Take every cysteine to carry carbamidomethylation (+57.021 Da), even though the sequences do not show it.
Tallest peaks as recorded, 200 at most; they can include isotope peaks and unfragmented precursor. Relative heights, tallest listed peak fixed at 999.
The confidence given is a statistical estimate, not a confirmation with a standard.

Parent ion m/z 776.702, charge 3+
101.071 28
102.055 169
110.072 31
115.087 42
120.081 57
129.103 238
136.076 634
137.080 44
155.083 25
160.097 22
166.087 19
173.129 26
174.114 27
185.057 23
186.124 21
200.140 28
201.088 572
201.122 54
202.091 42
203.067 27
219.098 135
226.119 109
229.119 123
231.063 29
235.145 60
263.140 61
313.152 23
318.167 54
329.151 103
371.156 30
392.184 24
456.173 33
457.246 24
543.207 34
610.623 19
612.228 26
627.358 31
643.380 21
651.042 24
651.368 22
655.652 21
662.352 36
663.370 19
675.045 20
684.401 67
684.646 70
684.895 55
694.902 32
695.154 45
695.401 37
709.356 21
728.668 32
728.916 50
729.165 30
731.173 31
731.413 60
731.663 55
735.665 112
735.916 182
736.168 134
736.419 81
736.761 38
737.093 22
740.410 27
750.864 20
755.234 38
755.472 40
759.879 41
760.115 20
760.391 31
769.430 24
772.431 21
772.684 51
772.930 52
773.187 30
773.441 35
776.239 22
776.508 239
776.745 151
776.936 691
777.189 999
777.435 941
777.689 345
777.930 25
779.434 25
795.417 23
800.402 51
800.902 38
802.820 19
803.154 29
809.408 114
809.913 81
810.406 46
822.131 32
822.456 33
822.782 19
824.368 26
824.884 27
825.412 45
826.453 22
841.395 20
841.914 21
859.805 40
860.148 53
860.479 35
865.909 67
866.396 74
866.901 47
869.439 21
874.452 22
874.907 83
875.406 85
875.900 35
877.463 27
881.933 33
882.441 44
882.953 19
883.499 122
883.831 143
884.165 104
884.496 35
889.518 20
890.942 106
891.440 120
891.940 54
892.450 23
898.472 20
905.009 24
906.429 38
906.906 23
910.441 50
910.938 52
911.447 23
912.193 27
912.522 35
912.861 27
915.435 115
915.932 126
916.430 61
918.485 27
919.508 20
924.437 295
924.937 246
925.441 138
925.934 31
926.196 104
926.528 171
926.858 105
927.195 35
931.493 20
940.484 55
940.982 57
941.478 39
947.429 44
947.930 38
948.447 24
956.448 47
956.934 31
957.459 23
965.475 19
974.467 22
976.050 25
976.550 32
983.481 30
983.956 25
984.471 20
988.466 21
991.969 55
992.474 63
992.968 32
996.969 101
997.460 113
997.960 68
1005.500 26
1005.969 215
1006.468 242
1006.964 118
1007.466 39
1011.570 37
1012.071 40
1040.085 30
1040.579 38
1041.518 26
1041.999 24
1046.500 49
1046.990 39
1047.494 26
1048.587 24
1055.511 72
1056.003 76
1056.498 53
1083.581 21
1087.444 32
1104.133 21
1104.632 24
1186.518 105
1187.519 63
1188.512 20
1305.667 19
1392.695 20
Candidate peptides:
#1 DDPQSSWDRVKDFATVYVEA (prob. 0.99)
Matched intensity: 33%
Bond coverage: 10 of 19
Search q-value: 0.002
Source protein: Apolipoprotein A-I (APOA1, P15497)
Residues: 25-44
Taxon: Bos taurus
Neutral mass: 2327.084 Da
Stretches of unproven order: P3-Q4, S6-R9, K11-A14, E19-A20
Annotated peaks: Imm-Y (136.076), y_2-H2O (201.088), b_16++ (924.437), b_16++ isotope (924.937), b_17++ isotope (1006.468), b_17++ (1005.969), Imm-E (102.055), b_16++ 2nd isotope (925.441), y_2 (219.098), b_16-H2O++ isotope (915.932), int. VE (229.119), b_17++ 2nd isotope (1006.964), b_16-H2O++ (915.435), int. PQ (226.119), b_10 (1186.518), b_17-H2O++ (996.969), b_15++ isotope (875.406), b_15++ (874.907), b_15-NH3++ (866.396), b_18++ (1055.511), b_10 isotope (1187.519), int. VY (263.140), b_16-H2O++ 2nd isotope (916.430), int. VY-CO (235.145), Imm-F (120.081), y_3 (318.167), int. TV (201.122), b_18-H2O++ (1046.500), b_15-NH3++ isotope (866.901), Imm-Y isotope (137.080), y_2-H2O isotope (202.091), b_17++ 3rd isotope (1007.466), b_15++ 2nd isotope (875.900), b_5 (543.207), b_4 (456.173), b_9 (1087.444), b_16++ 3rd isotope (925.934), b_2 (231.063), Imm-Q (101.071), a_2 (203.067), b_6-H2O (612.228), b_14++ (824.368), int. TV-CO (173.129), int. YVE (392.184), int. PQS (313.152), b_10 2nd isotope (1188.512)

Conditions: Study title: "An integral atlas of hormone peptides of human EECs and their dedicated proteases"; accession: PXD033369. Sample species: Homo sapiens. The sample: genotype: wild type. Enzyme: none (no digestion step). The instrument was Orbitrap Exploris 480.